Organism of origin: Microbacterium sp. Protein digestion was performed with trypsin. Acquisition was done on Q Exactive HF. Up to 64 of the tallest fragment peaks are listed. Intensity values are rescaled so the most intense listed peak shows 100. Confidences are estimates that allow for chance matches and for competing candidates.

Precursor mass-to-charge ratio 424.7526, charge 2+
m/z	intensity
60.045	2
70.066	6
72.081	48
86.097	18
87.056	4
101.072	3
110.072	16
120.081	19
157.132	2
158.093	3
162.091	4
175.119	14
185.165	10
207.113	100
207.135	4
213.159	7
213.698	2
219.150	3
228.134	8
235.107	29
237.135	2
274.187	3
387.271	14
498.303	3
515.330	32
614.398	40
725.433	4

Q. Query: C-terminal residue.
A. That is arginine (R).

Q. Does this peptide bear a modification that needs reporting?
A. Modifications to report: none.

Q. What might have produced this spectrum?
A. SFVQIVR (confident, 99%)

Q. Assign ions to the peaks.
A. 207.113 a2, 72.081 Imm-V, 614.398 y5, 515.330 y4, 235.107 b2, 120.081 Imm-F, 86.097 Imm-L/I, 175.119 y1, 387.271 y3, 185.165 int IV-CO, 228.134 int VQ, 213.159 int IV, 498.303 y4-NH3, 101.072 Imm-Q, 158.093 y1-NH3, 274.187 y2, 60.045 a1

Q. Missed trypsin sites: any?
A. Missed sites: 0.